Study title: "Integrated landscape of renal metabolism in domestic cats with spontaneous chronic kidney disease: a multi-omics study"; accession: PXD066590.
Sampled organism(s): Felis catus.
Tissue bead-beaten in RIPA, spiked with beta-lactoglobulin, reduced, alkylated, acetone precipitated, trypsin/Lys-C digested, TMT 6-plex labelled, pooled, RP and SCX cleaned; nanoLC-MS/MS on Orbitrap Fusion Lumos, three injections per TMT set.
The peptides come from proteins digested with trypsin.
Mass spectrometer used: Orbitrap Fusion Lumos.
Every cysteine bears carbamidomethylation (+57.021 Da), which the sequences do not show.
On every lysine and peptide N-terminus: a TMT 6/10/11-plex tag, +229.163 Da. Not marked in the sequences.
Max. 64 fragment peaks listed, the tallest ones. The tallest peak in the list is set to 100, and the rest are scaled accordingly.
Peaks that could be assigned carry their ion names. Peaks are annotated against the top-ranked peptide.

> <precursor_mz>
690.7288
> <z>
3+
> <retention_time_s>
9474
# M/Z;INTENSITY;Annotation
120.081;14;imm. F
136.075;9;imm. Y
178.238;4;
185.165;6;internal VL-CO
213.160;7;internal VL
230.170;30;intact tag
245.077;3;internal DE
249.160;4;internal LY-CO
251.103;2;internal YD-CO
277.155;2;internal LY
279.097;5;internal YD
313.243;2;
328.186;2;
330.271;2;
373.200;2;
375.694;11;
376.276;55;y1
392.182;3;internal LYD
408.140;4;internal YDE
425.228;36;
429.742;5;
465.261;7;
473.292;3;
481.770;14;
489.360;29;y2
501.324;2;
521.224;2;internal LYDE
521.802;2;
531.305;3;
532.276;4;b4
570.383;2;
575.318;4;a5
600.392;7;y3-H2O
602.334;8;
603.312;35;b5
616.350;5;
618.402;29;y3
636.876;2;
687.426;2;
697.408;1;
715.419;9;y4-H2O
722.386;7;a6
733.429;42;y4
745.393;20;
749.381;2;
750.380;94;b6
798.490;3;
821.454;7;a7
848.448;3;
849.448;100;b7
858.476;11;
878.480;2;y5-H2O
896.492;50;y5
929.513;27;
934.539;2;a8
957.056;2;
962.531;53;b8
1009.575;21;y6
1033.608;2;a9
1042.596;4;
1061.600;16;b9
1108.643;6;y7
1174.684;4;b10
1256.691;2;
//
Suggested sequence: GMGGAFVLVLYDELK
Match probability: 50%
Alternatives: GMGGAFVLVLYDEIK 50%